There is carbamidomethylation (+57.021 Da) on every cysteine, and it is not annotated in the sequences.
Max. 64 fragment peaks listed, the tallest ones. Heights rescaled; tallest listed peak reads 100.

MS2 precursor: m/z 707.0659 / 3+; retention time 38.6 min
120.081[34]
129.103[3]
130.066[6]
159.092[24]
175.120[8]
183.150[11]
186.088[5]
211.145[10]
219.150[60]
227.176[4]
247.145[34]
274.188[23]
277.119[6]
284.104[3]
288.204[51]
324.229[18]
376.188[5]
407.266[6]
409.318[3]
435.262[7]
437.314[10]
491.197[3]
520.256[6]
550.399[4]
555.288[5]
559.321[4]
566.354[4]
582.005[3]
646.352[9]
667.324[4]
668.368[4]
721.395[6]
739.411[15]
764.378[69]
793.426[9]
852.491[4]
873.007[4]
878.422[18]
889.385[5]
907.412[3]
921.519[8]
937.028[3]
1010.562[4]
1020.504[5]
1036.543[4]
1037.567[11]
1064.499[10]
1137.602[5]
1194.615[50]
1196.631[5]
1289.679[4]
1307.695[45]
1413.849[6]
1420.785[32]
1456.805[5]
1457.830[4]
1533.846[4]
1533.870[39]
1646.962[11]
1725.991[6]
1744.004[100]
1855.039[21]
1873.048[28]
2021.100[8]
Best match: VFEPILLLGTDKFSGVDIR, probability 0.99
Modifications: none; Molecular formula: C99H159N23O28; Theoretical neutral mass: 2118.1725 Da; Precursor mass error: +1.6 ppm; Cleavages seen: 16 of 18; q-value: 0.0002; Protein's organism: Acanthamoeba castellanii; Neutral mass: 2118.176 Da; Order not shown by the fragments: G15-D17
Fragment matches:
120.081[34] [immonium F]
129.103[3] [none]
130.066[6] [none]
159.092[24] [none]
175.120[8] [y1]
183.150[11] [int. PI-CO]
186.088[5] [none]
211.145[10] [int. PI]
219.150[60] [a2]
227.176[4] [int. IL]
247.145[34] [b2]
274.188[23] [none]
277.119[6] [int. FE]
284.104[3] [none]
288.204[51] [y2]
324.229[18] [int. PIL]
376.188[5] [b3]
407.266[6] [none]
409.318[3] [none]
435.262[7] [none]
437.314[10] [int. PILL]
491.197[3] [none]
520.256[6] [none]
550.399[4] [int. PILLL]
555.288[5] [none]
559.321[4] [y5]
566.354[4] [none]
582.005[3] [y16^3]
646.352[9] [y6]
667.324[4] [none]
668.368[4] [none]
721.395[6] [none]
739.411[15] [none]
764.378[69] [none]
793.426[9] [y7]
852.491[4] [none]
873.007[4] [none]
878.422[18] [none]
889.385[5] [none]
907.412[3] [none]
921.519[8] [y8]
937.028[3] [y17^2]
1010.562[4] [y18^2]
1020.504[5] [none]
1036.543[4] [y9]
1037.567[11] [none]
1064.499[10] [none]
1137.602[5] [y10]
1194.615[50] [y11]
1196.631[5] [none]
1289.679[4] [y12-H2O]
1307.695[45] [y12]
1413.849[6] [none]
1420.785[32] [y13]
1456.805[5] [b13-NH3]
1457.830[4] [none]
1533.846[4] [none]
1533.870[39] [y14]
1646.962[11] [y15]
1725.991[6] [y16-H2O]
1744.004[100] [y16]
1855.039[21] [y17-H2O]
1873.048[28] [y17]
2021.100[8] [none]

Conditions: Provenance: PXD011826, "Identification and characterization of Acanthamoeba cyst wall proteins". Sampled organism(s): Acanthamoeba castellanii str. Neff. Sample details: strain: Neff; material: purified mature cyst walls. Protein cleavage by trypsin.